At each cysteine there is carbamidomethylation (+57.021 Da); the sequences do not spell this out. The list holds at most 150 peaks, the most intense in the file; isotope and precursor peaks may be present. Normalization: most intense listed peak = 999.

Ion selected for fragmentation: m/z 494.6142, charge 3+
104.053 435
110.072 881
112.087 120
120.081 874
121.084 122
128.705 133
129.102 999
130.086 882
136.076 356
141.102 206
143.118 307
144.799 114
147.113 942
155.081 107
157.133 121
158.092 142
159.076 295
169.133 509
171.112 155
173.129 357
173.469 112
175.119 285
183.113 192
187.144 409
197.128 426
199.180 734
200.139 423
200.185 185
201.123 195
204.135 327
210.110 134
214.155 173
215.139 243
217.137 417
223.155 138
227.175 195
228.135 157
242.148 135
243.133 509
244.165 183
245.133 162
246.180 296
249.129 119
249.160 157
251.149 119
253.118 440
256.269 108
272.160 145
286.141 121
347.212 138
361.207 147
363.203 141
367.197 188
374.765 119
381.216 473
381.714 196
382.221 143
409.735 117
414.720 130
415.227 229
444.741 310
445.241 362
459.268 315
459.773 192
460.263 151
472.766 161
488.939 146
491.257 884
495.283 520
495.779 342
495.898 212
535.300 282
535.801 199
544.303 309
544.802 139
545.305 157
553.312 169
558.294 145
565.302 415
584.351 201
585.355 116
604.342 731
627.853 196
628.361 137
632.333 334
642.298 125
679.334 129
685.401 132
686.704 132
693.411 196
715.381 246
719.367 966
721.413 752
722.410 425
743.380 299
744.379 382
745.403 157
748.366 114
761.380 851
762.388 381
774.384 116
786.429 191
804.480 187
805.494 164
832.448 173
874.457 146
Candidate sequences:
* NLSRIHPVSTMVK, 99%
Formula: C64H112N20O18S | Monoisotopic mass: 1480.8184 Da | Precursor error: +1.6 ppm | Cleavages seen: 8 of 12 | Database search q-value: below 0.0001 | From protein: L-lactate dehydrogenase B chain (Ldhb, P16125) | Measured neutral mass: 1480.821 Da | Residues whose order the peaks leave open: N1-L2, S3-I5, S9-T10
Identified fragments:
104.053  imm(M)
110.072  imm(H)
112.087  imm(R-NH3)
129.102  y1-H2O
130.086  y1-NH3
147.113  y1
200.139  a2
228.135  b2
246.180  y2
361.207  b6 2+
381.216  y7 2+
381.714  y7 2+ isotope
409.735  b7 2+
459.268  b8 2+
459.773  b8 2+ isotope
460.263  y4-H2O
488.939  precursor-NH3 3+
544.303  b10-H2O 2+
544.802  b10-H2O 2+ isotope
545.305  b10-H2O 2+ 2nd isotope
553.312  b10 2+
565.302  y5
584.351  b5
585.355  b5 isotope
627.853  y11 2+
693.411  a6
721.413  b6
722.410  b6 isotope

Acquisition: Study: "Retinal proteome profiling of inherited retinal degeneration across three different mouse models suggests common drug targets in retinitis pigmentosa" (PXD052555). Origin (species): Mus musculus. The sample: material: retina; genotype: wild type; health: healthy; time: postnatal day 38; setting: dark rearing to postnatal day 28, then cyclic light rearing for 9 days; sex: female. Proteins were cut into peptides with trypsin. Recorded with HCD fragmentation (instrument: Q Exactive).